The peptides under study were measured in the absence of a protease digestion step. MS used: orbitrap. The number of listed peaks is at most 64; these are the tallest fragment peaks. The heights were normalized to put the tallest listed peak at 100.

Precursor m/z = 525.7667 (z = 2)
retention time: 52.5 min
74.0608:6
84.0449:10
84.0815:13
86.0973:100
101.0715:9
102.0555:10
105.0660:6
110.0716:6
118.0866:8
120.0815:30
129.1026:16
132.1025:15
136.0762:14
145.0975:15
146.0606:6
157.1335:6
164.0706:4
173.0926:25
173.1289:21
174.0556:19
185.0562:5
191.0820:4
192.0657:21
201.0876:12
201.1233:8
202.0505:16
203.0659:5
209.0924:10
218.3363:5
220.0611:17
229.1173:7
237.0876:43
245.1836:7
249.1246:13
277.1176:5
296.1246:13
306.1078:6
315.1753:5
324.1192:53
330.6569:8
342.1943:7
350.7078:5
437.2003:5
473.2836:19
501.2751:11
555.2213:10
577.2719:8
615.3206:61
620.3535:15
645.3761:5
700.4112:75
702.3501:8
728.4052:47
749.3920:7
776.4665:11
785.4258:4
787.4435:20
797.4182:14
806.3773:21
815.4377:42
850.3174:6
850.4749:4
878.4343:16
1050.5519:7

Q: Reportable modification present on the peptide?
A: None.

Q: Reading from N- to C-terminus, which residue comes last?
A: L/I = leucine or isoleucine.

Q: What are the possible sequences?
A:
#1 TAEEFANRL | 0.99

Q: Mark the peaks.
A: imm(L/I) (86.10); imm(F) (120.08); b2 (173.09); y4 (473.28); y7 (878.43); a2 (145.10); y1 (132.10); y5 (620.35); imm(E-H2O) (84.04); imm(E) (102.06); y6 (749.39); a1 (74.06)

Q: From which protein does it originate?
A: NADPH--cytochrome P450 reductase (POR, P16435), residues 90 to 98.

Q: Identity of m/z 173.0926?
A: Assignment for m/z 173.0926: b2, i.e. the first 2 residues (TA), charge 1+.

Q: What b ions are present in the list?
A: b2.